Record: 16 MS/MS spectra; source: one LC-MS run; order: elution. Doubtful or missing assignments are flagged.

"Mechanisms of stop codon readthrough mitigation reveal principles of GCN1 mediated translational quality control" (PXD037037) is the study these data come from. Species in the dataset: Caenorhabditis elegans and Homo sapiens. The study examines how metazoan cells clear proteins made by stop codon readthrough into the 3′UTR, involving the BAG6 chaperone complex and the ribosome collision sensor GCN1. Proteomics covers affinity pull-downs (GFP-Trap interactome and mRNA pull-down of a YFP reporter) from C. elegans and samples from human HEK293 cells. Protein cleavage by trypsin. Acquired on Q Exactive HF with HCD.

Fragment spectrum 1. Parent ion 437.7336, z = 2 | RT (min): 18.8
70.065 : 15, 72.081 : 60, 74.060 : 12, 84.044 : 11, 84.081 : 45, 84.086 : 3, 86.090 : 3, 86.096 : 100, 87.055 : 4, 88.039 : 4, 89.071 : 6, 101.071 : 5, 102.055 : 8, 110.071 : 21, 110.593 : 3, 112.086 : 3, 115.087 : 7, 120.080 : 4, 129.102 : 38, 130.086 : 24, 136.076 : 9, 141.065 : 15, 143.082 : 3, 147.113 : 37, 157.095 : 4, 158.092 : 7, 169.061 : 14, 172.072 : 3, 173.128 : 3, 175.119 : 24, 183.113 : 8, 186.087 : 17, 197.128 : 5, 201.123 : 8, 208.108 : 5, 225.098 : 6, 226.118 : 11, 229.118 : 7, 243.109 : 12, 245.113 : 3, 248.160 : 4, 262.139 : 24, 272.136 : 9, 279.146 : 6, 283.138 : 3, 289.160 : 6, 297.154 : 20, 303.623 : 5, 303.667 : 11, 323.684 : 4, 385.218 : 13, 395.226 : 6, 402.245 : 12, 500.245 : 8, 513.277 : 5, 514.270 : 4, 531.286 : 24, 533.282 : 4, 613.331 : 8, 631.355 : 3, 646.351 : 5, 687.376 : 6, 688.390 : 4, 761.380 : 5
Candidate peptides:
  VERDLDK, 0.90
  LDLRDDK, 0.05
Assigned peaks under the best match:
y1+ 147.113
y2+ 262.139
y5+ 646.351
b2+ 229.118
b3+ 385.218
b4+ 500.245
b5+ 613.331
y1-H2O+ 129.102
y1-NH3+ 130.086
y2-NH3+ 245.113
a2+ 201.123
imm. V 72.081
imm. E-H2O 84.044
imm. K-NH3 84.081
imm. L/I 86.096
imm. D 88.039
imm. E 102.055
imm. R-NH3 112.086

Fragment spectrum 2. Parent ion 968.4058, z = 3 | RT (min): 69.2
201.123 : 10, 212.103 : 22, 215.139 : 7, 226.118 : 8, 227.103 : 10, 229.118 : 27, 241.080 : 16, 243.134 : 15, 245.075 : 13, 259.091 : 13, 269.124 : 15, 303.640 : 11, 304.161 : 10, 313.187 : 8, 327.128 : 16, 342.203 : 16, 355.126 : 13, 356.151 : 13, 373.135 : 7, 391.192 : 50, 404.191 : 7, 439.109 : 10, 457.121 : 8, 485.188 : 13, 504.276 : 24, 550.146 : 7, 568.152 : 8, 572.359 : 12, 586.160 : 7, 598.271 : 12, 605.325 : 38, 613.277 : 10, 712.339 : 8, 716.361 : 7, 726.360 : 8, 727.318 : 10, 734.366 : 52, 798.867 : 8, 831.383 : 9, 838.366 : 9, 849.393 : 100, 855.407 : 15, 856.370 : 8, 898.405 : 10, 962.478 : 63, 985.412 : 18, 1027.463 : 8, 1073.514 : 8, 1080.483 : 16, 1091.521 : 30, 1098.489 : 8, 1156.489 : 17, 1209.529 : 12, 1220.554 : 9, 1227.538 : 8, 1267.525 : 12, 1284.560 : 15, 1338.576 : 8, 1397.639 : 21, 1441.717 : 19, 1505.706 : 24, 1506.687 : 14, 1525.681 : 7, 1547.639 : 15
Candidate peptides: unidentified

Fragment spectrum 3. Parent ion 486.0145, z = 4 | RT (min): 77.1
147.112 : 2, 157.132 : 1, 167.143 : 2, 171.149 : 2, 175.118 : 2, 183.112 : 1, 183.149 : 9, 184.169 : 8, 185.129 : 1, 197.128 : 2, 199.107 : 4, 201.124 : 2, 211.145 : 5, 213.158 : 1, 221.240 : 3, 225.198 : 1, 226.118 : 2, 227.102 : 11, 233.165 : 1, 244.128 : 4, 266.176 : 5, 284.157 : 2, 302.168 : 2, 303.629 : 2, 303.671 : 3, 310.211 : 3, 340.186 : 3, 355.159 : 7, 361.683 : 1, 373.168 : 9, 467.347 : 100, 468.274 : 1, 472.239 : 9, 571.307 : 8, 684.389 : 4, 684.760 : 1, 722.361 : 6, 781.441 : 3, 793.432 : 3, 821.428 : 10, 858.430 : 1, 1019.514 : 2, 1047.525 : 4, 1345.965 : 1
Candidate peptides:
  GHRIEEVPELPLVVED(-h2o)K, 0.90
Assigned peaks:
y1+ 147.112
y2+ 244.128
y3+ 373.168
y4+ 472.239
y5+ 571.307
y6+ 684.389
y7+ 781.441
b6+ 722.361
b6++ 361.683
b7+ 821.428
b9+ 1047.525
y2-H2O+ 226.118
y2-NH3+ 227.102
y3-H2O+ 355.159
a7+ 793.432
PLV internal 310.211
PEL internal 340.186

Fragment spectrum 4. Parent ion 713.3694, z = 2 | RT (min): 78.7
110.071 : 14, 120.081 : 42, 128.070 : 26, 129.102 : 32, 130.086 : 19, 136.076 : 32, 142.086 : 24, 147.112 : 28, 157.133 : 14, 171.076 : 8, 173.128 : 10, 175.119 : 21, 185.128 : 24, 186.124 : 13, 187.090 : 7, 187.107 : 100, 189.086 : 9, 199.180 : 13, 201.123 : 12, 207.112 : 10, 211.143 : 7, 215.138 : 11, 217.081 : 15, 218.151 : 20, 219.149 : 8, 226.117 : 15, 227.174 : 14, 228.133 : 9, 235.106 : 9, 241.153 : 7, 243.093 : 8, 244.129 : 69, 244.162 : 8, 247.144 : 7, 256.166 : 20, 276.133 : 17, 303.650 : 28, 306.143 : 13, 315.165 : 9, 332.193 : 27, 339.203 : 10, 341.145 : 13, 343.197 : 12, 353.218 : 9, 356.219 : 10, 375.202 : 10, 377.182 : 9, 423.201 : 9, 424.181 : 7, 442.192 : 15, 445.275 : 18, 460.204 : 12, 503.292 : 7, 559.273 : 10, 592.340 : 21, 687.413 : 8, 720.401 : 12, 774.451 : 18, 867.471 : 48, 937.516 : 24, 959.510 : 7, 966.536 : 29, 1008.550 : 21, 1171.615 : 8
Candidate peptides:
  TDGK(cm)VFQFLNAK, 0.75
Assigned peaks:
y1+ 147.112
y2+ 218.151
y3+ 332.193
y4+ 445.275
y5+ 592.340
y6+ 720.401
y7+ 867.471
y8+ 966.536
b2+ 217.081
b4+ 460.204
b5+ 559.273
y1-H2O+ 129.102
y1-NH3+ 130.086
y2-NH3+ 201.123
y3-NH3+ 315.165
b4-H2O+ 442.192
a2+ 189.086
GK(cm)V internal 343.197
VFQ internal 375.202
FQF internal 423.201
imm. F 120.081

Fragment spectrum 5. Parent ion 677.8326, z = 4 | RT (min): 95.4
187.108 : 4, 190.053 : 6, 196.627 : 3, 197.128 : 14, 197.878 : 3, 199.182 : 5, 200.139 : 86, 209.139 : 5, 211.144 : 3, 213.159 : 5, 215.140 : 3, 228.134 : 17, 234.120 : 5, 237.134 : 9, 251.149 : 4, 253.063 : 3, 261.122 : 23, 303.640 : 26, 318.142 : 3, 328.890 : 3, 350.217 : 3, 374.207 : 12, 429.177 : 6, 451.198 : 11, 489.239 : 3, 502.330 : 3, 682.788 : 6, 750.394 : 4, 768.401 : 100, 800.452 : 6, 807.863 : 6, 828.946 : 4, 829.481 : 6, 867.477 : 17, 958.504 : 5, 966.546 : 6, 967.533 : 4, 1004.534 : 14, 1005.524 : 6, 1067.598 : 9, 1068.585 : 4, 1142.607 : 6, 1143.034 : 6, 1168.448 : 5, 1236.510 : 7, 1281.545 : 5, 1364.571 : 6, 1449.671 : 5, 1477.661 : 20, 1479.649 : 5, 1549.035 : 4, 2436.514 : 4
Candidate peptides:
  NIPVYEC(cam)ERSDVQ(deam)IHVPTFTFR, 0.45
  N(deam)IPVYEC(cam)ERSDVQIHVPTFTFR, 0.10
Assigned peaks under the best match:
y6+ 768.401
y7+ 867.477
y8+ 1004.534
y18++ 1143.034
b2+ 228.134
y6-H2O+ 750.394
a2+ 200.139
PV internal 197.128
HV-CO internal 209.139
IP internal 211.144
HV internal 237.134
IH internal 251.149
IHV internal 350.217

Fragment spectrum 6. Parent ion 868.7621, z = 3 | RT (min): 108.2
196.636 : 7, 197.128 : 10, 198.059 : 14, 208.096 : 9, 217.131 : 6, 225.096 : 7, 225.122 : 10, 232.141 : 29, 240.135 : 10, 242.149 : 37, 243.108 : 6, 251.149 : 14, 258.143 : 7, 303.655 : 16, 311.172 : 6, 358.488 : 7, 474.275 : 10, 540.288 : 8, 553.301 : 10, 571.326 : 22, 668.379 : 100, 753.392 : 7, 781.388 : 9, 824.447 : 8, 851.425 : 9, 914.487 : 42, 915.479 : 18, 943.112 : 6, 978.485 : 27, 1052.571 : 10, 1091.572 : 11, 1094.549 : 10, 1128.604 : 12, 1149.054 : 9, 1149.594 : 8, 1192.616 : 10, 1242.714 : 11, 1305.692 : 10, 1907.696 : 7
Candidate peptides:
  LQDTTFSFGYHLTLPQANM(ox)VFR at M+2, 0.60
Assigned peaks:
y8+ 978.485
y9+ 1091.572
y10+ 1192.616
y11+ 1305.692
b2+ 242.149
y8-CH4SO+ 914.487
b2-NH3+ 225.122

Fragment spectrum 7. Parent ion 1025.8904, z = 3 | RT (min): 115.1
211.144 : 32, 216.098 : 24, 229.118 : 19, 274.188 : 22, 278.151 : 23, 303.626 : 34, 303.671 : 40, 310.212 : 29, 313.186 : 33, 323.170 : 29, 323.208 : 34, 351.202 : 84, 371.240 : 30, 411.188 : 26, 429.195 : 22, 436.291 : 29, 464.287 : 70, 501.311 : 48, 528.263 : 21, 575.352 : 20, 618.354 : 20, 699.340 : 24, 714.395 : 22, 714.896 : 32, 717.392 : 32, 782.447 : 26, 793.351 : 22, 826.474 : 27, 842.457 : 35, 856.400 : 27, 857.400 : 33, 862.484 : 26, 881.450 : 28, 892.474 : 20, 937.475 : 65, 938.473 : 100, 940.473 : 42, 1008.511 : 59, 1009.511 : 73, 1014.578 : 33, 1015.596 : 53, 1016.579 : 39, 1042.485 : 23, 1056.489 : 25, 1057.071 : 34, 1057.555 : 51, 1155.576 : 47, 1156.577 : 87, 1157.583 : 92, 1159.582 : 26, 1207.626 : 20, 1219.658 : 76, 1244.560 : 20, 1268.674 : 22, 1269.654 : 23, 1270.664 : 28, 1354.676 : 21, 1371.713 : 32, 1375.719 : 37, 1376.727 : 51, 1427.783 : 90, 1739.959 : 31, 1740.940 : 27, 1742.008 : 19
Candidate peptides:
  ATPGPVIPEVPFEPSKPPVIEGLSPTVYR at M+2, 0.70
Assigned peaks:
y8+ 892.474
y13+ 1427.783
y13++ 714.395
y16+ 1739.959
y19++ 1057.071
y22++ 1219.658
b9+ 862.484
b25++ 1268.674
b7-H2O+ 618.354
y13++ 13C 714.896

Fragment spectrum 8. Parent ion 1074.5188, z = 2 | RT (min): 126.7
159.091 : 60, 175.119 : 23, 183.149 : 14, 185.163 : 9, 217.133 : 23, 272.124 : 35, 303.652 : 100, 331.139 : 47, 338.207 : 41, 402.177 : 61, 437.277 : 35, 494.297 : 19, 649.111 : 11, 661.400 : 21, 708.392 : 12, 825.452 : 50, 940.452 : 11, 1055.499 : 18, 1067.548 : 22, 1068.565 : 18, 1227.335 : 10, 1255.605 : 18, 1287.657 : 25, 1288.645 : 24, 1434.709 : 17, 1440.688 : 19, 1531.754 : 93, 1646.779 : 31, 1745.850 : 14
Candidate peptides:
  SGWAVDPFGYSSTMPYLLR at M+1, 0.99
Assigned peaks:
y1+ 175.119
y5+ 661.400
y9+ 1067.548
y12+ 1434.709
y13+ 1531.754
y14+ 1646.779
y15+ 1745.850
b3+ 331.139
b4+ 402.177
imm. W 159.091

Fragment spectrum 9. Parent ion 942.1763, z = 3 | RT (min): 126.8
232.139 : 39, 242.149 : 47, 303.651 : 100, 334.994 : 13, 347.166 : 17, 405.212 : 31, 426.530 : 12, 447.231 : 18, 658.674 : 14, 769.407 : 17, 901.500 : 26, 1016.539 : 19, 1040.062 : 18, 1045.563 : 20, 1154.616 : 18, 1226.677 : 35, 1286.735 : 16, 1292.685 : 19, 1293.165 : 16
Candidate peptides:
  LQYLIDLGRVDPSQPIDLTQLVN(deam)GR, 0.90
Assigned peaks:
y2+ 232.139
y3+ 347.166
y8+ 901.500
y9+ 1016.539
y11+ 1226.677
y19++ 1040.062
b2+ 242.149
b3+ 405.212

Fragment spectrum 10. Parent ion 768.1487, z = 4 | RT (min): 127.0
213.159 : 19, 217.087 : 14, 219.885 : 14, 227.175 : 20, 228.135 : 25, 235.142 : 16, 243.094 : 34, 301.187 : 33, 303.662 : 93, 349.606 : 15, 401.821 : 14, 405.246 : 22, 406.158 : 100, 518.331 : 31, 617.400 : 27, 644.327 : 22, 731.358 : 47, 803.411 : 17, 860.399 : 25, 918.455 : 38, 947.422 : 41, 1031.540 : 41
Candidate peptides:
  LLAENNEIISNIRDSVINLSESVEDGPK at M+1, 0.55
Assigned peaks:
y3+ 301.187
y6+ 644.327
y7+ 731.358
y8+ 860.399
b2+ 227.175

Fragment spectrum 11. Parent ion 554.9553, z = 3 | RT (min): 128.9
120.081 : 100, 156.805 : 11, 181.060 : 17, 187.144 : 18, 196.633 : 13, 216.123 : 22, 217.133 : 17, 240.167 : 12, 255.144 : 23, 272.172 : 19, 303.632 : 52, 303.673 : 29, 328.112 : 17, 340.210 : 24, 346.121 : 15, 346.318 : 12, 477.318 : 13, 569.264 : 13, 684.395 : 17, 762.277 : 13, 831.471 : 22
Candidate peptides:
  DETLQPFFEGLLPR at M+1, 0.90
Assigned peaks:
y2+ 272.172
y6+ 684.395
y7+ 831.471
b3+ 346.121
y2-NH3+ 255.144
b3-H2O+ 328.112
b5-H2O+ 569.264
imm. F 120.081

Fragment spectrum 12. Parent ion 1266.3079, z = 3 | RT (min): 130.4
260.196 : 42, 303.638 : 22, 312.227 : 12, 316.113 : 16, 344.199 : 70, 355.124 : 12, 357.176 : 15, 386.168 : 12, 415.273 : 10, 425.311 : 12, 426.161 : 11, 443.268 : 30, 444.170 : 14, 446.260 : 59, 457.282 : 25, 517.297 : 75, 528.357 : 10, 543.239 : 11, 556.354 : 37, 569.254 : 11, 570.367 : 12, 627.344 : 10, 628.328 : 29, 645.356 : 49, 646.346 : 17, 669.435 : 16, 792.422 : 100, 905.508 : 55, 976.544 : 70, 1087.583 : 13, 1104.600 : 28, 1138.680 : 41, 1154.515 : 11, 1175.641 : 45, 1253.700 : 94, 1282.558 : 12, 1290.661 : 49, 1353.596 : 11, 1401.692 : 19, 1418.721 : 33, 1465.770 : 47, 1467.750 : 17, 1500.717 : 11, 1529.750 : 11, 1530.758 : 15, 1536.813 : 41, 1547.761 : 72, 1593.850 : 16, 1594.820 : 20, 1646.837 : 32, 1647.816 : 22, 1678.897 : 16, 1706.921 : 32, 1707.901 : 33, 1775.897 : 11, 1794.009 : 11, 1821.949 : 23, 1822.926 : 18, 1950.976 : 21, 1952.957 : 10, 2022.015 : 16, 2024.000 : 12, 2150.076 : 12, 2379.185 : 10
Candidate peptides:
  MLVVLLQANRDPDAGIDEAQVEQDAQALFQAGELK at M+1, 0.85
Assigned peaks:
y2+ 260.196
y4+ 446.260
y5+ 517.297
y6+ 645.356
y7+ 792.422
y8+ 905.508
y9+ 976.544
y10+ 1104.600
y11+ 1175.641
y12+ 1290.661
y13+ 1418.721
y14+ 1547.761
y15+ 1646.837
b3+ 344.199
b4+ 443.268
b5+ 556.354
b6+ 669.435
b10+ 1138.680
b11+ 1253.700
b13+ 1465.770
b14+ 1536.813
b15+ 1593.850
b16+ 1706.921
b17+ 1821.949
b18+ 1950.976
b19+ 2022.015
b20+ 2150.076
y6-NH3+ 628.328
y10-NH3+ 1087.583
y13-NH3+ 1401.692
y14-H2O+ 1529.750
a4+ 415.273
a5+ 528.357
LVV internal 312.227
DEA internal 316.113
QVE internal 357.176
DAQA internal 386.168
LVVL internal 425.311
DEAQ internal 444.170
PDAGID internal 569.254
y14-H2O+ 13C 1530.758

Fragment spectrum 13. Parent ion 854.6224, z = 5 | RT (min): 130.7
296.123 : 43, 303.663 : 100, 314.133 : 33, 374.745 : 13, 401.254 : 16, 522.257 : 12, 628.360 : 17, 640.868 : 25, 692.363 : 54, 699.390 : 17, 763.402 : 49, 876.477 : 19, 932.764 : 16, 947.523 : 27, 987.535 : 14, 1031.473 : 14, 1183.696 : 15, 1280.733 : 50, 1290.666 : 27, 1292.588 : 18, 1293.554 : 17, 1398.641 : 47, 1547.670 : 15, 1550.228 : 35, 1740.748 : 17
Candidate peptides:
  LVSAQFPIDHFTHIFIDEAGHC(cam)MEPESLVAIAGLM(ox)EVK at M+1, 0.60
Assigned peaks:
y4+ 522.257
y6+ 692.363
y7+ 763.402
y8+ 876.477
y9+ 947.523
b24++ 1398.641
b24+++ 932.764
y6-CH4SO+ 628.360
PES-H2O internal 296.123
PES internal 314.133

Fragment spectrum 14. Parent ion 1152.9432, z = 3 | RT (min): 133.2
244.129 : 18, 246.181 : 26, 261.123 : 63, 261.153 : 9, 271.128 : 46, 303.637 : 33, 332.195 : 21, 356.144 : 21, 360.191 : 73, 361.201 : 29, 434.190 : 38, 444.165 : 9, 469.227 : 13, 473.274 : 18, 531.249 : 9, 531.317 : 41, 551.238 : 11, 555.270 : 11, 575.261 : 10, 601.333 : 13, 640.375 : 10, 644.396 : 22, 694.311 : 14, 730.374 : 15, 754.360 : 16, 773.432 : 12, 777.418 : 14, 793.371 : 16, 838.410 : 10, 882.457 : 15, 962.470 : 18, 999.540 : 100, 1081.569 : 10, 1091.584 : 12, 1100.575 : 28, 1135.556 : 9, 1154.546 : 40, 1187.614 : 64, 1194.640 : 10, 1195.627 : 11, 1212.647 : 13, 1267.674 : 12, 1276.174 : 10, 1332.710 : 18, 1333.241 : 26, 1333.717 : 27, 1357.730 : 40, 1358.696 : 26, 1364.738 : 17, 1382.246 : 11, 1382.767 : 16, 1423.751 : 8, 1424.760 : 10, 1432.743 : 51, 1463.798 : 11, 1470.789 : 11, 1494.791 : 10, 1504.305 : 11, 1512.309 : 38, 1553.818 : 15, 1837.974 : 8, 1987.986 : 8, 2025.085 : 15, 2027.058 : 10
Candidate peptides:
  (fo)-EIYPYVIQELRPTLNELGISTPEELGLDKV, 0.90
Assigned peaks:
y2+ 246.181
y5+ 531.317
y6+ 644.396
y7+ 773.432
y9+ 999.540
y10+ 1100.575
y11+ 1187.614
y13+ 1357.730
y14+ 1470.789
y19+ 2025.085
y23++ 1276.174
y24++ 1332.710
y25++ 1382.246
y26++ 1463.798
y27++ 1512.309
b2+ 271.128
b3+ 434.190
b4+ 531.249
b5+ 694.311
b6+ 793.371
b11+ 1432.743
y23-NH3++ 1267.674
DK internal 244.129
YP internal 261.123
PEE internal 356.144
PYV internal 360.191
PEEL internal 469.227
PYVI internal 473.274
PYVIQ internal 601.333
PYVIQE internal 730.374

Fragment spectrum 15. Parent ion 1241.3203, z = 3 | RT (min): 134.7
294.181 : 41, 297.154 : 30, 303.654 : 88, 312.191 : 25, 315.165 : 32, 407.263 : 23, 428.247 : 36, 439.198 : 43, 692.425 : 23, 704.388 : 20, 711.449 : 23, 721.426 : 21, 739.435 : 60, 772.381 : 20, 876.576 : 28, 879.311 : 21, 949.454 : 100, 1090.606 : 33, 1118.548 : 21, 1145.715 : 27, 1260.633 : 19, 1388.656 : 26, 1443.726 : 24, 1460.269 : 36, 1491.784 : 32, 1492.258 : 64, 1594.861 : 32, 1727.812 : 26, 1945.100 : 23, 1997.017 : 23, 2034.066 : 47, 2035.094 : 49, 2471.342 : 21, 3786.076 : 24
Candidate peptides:
  VSQLPTLPPPM(ox)PWN(deam)LPAGVDC(cam)TTSGVLALTALLFK, 0.85
Assigned peaks:
y2+ 294.181
y3+ 407.263
y6+ 692.425
y11+ 1145.715
y15+ 1594.861
y20+ 2034.066
y27++ 1443.726
y28++ 1492.258
b3+ 315.165
b4+ 428.247
b7+ 739.435
b3-H2O+ 297.154
b7-H2O+ 721.426
LPT internal 312.191
PPPM(ox) internal 439.198

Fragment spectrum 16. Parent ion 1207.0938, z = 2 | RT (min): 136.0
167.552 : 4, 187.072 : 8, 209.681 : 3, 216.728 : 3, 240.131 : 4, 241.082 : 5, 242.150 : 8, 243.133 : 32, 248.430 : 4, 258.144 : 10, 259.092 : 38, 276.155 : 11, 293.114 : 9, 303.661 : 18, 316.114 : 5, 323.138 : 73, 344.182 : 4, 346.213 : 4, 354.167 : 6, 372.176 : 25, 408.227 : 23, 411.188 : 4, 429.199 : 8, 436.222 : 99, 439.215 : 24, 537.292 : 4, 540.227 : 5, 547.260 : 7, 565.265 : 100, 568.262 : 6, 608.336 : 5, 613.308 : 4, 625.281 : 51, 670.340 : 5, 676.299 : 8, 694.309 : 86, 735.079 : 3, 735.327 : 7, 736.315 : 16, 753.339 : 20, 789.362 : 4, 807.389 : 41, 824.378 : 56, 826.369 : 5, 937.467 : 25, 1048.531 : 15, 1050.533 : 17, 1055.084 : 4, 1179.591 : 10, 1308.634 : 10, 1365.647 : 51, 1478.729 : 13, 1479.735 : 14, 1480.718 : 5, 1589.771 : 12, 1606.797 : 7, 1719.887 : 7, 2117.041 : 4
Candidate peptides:
  (fo)-FFLEEIQLGEELLAQGEYEK, 0.90
Assigned peaks:
y2+ 276.155
y3+ 439.215
y4+ 568.262
y5+ 625.281
y6+ 753.339
y7+ 824.378
y8+ 937.467
y9+ 1050.533
y10+ 1179.591
y11+ 1308.634
y12+ 1365.647
y13+ 1478.729
y14+ 1606.797
y15+ 1719.887
b2+ 323.138
b3+ 436.222
b4+ 565.265
b5+ 694.309
b6+ 807.389
b8+ 1048.531
y2-H2O+ 258.144
y6-H2O+ 735.327
y6-NH3+ 736.315
y14-NH3+ 1589.771
b4-H2O+ 547.260
b5-H2O+ 676.299
a3+ 408.227
GE internal 187.072
EE-H2O internal 241.082
IQ internal 242.150
LE internal 243.133
EE internal 259.092
EY internal 293.114
GEE internal 316.114
LEE-H2O internal 354.167
LEE internal 372.176
LGEE internal 429.199
y13+ 13C 1479.735